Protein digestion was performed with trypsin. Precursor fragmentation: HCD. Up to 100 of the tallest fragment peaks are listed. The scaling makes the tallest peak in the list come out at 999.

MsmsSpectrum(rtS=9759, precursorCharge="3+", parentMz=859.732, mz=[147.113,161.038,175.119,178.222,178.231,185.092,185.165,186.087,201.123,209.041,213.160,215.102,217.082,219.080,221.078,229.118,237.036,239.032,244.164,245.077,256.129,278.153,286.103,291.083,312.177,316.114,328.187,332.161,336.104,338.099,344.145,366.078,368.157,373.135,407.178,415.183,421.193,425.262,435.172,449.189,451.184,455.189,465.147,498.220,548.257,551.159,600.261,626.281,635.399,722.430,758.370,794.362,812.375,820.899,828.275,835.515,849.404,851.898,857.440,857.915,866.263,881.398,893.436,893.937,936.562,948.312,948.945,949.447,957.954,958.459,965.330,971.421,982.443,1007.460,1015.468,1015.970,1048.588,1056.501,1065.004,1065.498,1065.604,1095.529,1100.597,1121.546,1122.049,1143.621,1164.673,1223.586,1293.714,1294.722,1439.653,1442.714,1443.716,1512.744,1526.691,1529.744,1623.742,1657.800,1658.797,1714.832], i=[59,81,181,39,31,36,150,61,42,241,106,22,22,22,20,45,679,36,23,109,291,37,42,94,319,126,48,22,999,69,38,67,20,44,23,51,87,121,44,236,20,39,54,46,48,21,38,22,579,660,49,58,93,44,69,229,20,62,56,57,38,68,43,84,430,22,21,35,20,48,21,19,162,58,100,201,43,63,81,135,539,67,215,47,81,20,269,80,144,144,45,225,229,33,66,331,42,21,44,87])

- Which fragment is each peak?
  175.119 → y1
185.092 → internal-SP
185.165 → internal-VI-28
186.087 → internal-GQ
201.123 → internal-LS
209.041 → a2
213.160 → internal-VI
215.102 → internal-VD
217.082 → internal-DE-28
229.118 → internal-EV
237.036 → b2
245.077 → internal-DE
312.177 → y2
316.114 → internal-DEA
328.187 → internal-IVD
336.104 → b3
344.145 → internal-VDE
366.078 → internal-SC[+45.9877]E
373.135 → internal-DEAG
415.183 → internal-VDEA
421.193 → a4
425.262 → y3
449.189 → b4
465.147 → internal-SC[+45.9877]EV
548.257 → b5
635.399 → y5
722.430 → y6
820.899 → y14-17(2+)
835.515 → y7
849.404 → y15-17(2+)
857.915 → y15(2+)
893.436 → y16(2+)
893.937 → y16(2+) iso1
936.562 → y8
948.945 → y17-18(2+)
949.447 → y17-17(2+)
957.954 → y17(2+)
1015.468 → y18(2+)
1015.970 → y18(2+) iso1
1065.004 → y19(2+)
1065.498 → y19(2+) iso1
1065.604 → y9
1121.546 → y20(2+)
1122.049 → y20(2+) iso1
1164.673 → y10
1293.714 → y11
1294.722 → y11 iso1
1442.714 → y12
1443.716 → y12 iso1
1529.744 → y13
1657.800 → y14
1714.832 → y15

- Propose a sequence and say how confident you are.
  SC[+45.9877]VIVDEAGQSC[+45.9877]EVETLSPLIHR (confidence 0.99)

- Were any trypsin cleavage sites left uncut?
  No.

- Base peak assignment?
  The peak at m/z 336.104 comes from b3, that is, the first 3 residues (SCV), charge 1+.